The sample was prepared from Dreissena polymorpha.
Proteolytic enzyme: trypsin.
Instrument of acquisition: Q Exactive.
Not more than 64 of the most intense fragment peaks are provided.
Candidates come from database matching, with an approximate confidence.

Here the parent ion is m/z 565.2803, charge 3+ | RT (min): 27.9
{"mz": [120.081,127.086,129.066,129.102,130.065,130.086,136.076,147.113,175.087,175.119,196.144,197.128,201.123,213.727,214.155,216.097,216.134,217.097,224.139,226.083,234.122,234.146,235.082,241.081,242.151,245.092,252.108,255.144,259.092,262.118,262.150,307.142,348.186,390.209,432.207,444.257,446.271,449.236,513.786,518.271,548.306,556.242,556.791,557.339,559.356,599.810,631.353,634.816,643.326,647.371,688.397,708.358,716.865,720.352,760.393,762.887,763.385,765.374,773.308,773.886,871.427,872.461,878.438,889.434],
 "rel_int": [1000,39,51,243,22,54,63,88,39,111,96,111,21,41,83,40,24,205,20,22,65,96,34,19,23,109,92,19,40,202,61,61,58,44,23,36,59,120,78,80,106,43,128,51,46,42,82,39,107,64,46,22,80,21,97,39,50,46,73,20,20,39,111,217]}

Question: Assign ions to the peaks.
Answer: y1 at 147.113, y2 at 234.146, y3 at 348.186, y4 at 449.236, y5 at 548.306, y6 at 647.371, y9^2 at 513.786, y11^2 at 599.810, y12^2 at 643.326, y13^2 at 716.865, y14^2 at 773.886, b2 at 262.118, y1-H2O at 129.102, y1-NH3 at 130.086, y2-H2O at 216.134, y4-NH3 at 432.207, y12-NH3^2 at 634.816, y13-NH3^2 at 708.358, b2-NH3 at 245.092, b14-H2O^2 at 765.374, a2 at 234.122, VT internal at 201.123, TN internal at 216.097, HN internal at 252.108, immonium F at 120.081

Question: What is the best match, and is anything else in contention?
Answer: FNFSGDHNKVVTNSK (99%)